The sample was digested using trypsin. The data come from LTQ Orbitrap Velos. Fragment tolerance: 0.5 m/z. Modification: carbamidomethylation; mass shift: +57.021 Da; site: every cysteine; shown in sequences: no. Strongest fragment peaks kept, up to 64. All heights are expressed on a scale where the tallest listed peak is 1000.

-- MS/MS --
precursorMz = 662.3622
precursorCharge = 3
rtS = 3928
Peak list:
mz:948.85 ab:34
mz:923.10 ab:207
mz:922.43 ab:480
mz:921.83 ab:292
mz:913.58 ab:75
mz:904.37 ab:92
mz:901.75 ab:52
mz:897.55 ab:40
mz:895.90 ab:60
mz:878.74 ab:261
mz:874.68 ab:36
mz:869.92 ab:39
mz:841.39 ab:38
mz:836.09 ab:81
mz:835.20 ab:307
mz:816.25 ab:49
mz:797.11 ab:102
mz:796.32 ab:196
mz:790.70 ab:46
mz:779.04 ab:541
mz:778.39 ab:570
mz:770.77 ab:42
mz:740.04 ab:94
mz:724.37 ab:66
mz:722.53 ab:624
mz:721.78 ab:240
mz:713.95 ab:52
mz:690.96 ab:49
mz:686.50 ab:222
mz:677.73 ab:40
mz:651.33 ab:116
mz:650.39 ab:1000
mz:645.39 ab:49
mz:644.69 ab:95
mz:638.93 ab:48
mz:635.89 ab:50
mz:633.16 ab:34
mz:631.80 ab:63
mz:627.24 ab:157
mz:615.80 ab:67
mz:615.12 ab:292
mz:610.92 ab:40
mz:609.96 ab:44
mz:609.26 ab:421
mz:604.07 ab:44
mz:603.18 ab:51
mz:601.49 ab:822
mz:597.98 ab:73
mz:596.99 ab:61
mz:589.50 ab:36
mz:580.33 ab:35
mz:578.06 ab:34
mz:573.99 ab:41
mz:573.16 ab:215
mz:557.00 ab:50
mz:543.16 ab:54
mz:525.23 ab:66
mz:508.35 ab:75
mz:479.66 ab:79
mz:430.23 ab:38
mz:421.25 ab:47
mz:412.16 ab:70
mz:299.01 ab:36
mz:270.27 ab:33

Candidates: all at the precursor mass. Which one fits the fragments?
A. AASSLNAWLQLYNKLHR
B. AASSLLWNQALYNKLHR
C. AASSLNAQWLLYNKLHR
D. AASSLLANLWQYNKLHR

D - AASSLLANLWQYNKLHR. Matched b and y fragment ions: 7 for A, 7 for B, 7 for C and 11 for D.

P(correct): 99%
Fragment matches:
- 430.23: b5
- 573.16: y8(2+)
- 615.12: y15(3+)
- 686.50: y10(2+)
- 721.78: y11(2+)
- 778.39: y12(2+)
- 835.20: y13(2+)
- 841.39: b9
- 878.74: y14(2+)
- 922.43: y15(2+)